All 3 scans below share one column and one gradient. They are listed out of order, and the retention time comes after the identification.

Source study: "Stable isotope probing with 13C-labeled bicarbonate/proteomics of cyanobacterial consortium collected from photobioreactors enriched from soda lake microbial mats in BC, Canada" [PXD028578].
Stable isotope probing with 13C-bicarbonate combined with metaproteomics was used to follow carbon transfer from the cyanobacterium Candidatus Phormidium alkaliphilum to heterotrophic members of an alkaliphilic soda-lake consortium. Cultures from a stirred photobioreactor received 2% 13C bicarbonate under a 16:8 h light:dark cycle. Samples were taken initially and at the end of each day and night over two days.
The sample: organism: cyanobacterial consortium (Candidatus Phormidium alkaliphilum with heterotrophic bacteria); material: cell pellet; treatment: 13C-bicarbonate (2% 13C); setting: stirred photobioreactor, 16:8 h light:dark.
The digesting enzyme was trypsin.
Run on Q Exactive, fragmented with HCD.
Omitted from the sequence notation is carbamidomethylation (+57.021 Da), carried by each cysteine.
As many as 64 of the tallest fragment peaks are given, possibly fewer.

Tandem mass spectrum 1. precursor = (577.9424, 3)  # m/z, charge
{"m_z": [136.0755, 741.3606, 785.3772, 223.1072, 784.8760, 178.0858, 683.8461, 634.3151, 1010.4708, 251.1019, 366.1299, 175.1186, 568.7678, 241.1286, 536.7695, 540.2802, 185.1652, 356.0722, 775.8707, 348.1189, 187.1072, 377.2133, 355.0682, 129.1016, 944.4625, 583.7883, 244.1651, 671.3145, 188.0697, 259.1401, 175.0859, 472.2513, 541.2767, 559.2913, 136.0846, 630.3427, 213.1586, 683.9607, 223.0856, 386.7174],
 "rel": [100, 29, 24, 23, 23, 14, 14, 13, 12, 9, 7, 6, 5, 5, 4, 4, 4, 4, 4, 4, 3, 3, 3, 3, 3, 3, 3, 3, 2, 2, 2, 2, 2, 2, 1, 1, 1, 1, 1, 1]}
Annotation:
ion	m/z
y1	175.1186
y3	377.2133
y4	540.2802
y5	671.3145
y12 2+	683.8461
y13 2+	741.3606
y14 2+	784.8760
b2	251.1019
b3	366.1299
y2-NH3	259.1401
y14-H2O 2+	775.8707
b3-H2O	348.1189
a2	223.1072
Imm-Y	136.0755
y14 2+ iso1	785.3772
Putative peptide: YSDITRPGGNMYTTR
Confidence: 0.99
Retention time: 71.5 min

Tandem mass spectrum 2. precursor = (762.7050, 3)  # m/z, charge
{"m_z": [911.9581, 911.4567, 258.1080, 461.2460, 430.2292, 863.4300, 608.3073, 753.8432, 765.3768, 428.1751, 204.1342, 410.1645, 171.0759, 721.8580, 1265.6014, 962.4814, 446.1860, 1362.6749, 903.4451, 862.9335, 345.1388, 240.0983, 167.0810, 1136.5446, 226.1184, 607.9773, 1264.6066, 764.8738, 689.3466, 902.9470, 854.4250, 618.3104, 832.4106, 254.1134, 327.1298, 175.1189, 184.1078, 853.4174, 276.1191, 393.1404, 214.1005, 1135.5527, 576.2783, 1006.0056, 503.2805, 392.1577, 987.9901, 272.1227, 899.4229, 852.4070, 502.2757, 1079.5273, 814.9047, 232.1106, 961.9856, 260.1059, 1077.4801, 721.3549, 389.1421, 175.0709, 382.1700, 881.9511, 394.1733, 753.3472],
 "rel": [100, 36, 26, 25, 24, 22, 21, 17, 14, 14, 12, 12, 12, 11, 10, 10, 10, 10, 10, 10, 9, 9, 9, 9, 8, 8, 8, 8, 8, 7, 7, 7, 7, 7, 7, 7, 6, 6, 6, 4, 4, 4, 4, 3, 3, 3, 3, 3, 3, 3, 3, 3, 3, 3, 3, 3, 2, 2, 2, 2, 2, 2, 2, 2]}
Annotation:
ion	m/z
y1	175.1189
y4	461.2460
y5	576.2783
y8	899.4229
y13 2+	721.8580
y14 2+	765.3768
y15 2+	814.9047
y16 2+	863.4300
y17 2+	911.9581
y18 2+	962.4814
y19 2+	1006.0056
b2	175.0709
b3	276.1191
y16-H2O 2+	854.4250
y17-H2O 2+	902.9470
y17-NH3 2+	903.4451
b3-H2O	258.1080
b4-H2O	345.1388
b5-H2O	446.1860
Putative peptide: SSTSTPPVSAQSTRPPEDSQAR
Confidence: 0.99
Retention time: 67.1 min

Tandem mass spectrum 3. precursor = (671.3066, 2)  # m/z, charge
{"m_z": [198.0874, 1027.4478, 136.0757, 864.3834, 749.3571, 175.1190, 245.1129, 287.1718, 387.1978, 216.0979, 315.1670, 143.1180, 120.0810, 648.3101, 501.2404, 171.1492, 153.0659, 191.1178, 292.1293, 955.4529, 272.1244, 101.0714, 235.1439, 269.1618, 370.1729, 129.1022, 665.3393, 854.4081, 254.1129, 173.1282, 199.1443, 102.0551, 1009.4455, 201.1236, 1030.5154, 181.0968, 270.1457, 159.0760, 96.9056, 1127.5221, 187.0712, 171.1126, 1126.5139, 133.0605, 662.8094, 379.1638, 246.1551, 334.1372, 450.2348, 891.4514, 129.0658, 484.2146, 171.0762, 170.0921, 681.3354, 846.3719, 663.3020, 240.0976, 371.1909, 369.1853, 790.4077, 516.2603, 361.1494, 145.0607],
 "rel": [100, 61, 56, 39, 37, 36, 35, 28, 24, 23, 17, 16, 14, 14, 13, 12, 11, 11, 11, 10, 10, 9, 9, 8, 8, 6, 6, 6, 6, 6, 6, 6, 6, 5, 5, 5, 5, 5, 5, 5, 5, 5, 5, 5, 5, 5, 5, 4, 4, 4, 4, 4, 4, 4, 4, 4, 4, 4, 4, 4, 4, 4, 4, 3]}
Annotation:
ion	m/z
y1	175.1190
y3	387.1978
y4	501.2404
y5	648.3101
y6	749.3571
y7	864.3834
y8	1027.4478
y9	1126.5139
b2	145.0607
b3	216.0979
b4	315.1670
y3-H2O	369.1853
y3-NH3	370.1729
y4-NH3	484.2146
y7-H2O	846.3719
y8-H2O	1009.4455
b3-H2O	198.0874
a4	287.1718
int AV-CO	143.1180
int SA	159.0760
int AV	171.1126
Imm-F	120.0810
Imm-Y	136.0757
y9 iso1	1127.5221
Putative peptide: GSAVYDTFNPDR
Confidence: 0.99
Retention time: 100.3 min